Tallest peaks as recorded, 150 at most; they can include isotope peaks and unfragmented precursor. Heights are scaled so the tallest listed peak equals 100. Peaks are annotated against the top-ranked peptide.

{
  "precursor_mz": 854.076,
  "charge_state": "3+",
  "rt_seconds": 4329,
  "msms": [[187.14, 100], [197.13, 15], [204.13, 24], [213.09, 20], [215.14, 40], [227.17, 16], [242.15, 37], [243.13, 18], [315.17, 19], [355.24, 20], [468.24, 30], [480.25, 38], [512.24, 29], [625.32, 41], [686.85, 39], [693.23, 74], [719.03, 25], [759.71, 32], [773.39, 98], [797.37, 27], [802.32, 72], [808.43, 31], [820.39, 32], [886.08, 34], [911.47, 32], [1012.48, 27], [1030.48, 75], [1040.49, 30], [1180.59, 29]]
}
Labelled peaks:
y4 468.24
y7 773.39
y9 1030.48
b2 213.09
b5 512.24
b6 625.32
b11 1040.49
Call: DPAEVLGTGAEVDYLEQFGTSSFK
Estimated confidence: 0.90
Other candidates: none found
Modifications: none | Molecular formula: C114H170N26O41 | Bond coverage: 7 of 23 | Source protein: Transforming acidic coiled-coil-containing protein 3 (TACC3, Q9Y6A5) | Residues: 527-550 | Protein's organism: Homo sapiens | Precursor neutral mass: 2559.206 Da

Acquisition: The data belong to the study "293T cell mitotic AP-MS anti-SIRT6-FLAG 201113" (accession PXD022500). The sample was prepared from Homo sapiens. The study asks how SIRT6 and the anaphase-promoting complex (APC/C) regulate each other during mitosis. HEK293T cells stably expressing FLAG-tagged SIRT6 or an empty vector were arrested in mitosis with paclitaxel, and anti-FLAG immunoprecipitates were analysed by affinity purification mass spectrometry to find SIRT6 interaction partners. Recorded for this sample: strain: HEK293T; material: cells; treatment: paclitaxel (mitotic arrest); time: mitosis; medium: DMEM with 10% fetal bovine serum; extract: anti-FLAG immunoprecipitation, in-gel digest. The proteins underwent trypsin digestion. The spectra come from Q Exactive HF, and fragmentation was by HCD.